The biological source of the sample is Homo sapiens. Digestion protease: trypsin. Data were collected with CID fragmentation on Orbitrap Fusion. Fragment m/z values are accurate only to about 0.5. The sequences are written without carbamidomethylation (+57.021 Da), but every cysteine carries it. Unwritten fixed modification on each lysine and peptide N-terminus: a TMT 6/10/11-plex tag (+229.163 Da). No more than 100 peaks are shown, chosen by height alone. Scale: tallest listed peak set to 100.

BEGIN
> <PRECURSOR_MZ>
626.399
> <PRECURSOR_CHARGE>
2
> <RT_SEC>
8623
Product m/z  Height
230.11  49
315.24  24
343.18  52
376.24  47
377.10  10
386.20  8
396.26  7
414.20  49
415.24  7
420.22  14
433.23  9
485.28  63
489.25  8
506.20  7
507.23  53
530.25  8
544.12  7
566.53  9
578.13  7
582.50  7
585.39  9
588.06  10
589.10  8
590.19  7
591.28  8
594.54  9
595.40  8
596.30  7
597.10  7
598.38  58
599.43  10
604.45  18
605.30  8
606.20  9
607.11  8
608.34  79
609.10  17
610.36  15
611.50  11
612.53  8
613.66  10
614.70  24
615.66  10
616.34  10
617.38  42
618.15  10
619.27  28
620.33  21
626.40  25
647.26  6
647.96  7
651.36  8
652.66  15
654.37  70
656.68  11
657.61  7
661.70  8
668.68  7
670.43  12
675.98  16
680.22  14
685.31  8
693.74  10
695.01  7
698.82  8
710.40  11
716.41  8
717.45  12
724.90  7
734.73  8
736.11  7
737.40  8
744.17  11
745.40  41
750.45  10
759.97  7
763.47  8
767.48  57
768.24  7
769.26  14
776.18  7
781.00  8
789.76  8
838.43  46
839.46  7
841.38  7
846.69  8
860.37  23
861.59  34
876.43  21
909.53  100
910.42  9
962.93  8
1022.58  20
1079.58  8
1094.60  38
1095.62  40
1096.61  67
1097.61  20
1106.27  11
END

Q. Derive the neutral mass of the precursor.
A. (m/z − 1.00728) × 2 = 1250.783 Da.

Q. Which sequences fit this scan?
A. {"IAALFMK": 0.99}

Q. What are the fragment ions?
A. a1 at 315.24; b1 at 343.18; y1 at 376.24; y1 isotope at 377.10; a2 at 386.20; b2-H2O at 396.26; b2 at 414.20; b2 isotope at 415.24; b3 at 485.28; y2-H2O at 489.25; y2 at 507.23; b4 at 598.38; b4 isotope at 599.43; p-H2O^2 at 617.38; y3 at 654.37; a5 at 717.45; b5 at 745.40; y4 at 767.48; y5 at 838.43; y5 isotope at 839.46; b6 at 876.43; y6 at 909.53; y6 isotope at 910.42

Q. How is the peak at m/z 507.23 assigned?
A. m/z 507.23, ion y2, the last 2 residues (MK), charge 1+.

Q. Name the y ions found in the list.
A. y1, y2, y3, y4, y5 and y6.

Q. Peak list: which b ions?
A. b1, b2, b3, b4, b5 and b6.

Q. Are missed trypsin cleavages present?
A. No site was missed.